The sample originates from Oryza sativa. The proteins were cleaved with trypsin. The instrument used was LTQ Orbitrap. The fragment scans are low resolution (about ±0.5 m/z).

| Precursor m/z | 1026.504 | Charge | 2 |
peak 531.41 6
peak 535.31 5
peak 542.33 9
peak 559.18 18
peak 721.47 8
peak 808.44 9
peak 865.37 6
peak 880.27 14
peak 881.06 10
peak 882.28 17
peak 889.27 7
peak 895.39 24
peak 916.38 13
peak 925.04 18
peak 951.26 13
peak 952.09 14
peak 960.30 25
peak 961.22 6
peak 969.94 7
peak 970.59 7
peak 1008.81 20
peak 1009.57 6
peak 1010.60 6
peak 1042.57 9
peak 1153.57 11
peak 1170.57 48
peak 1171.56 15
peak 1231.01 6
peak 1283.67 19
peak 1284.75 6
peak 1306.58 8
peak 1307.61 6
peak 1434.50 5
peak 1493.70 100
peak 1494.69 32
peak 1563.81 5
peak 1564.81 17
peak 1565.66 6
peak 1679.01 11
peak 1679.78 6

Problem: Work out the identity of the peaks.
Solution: y5 at 535.31, y6 at 721.47, y7 at 808.44, y8 at 895.39, y9 at 1042.57, y10 at 1170.57, y11 at 1283.67, y13 at 1493.70, y14 at 1564.81, y15 at 1679.01, y17^2 at 969.94, b5 at 559.18, y10-17 at 1153.57, b5-17 at 542.33, b8-17 at 865.37, a5 at 531.41, y10 isotope at 1171.56, y11 isotope at 1284.75, y13 isotope at 1494.69, y14 isotope at 1565.66

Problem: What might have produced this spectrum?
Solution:
- LPYNAPLIQFSSWMGGDR, probability 0.99

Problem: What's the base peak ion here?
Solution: The peak at m/z 1493.70 comes from y13, that is, the last 13 residues (PLIQFSSWMGGDR), charge 1+.

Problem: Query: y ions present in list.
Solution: y5, y6, y7, y8, y9, y10, y11, y13, y14, y15 and y17.

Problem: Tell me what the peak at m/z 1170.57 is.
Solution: The ion y10 gives the peak at m/z 1170.57; it corresponds to the last 10 residues (QFSSWMGGDR), charge 1+.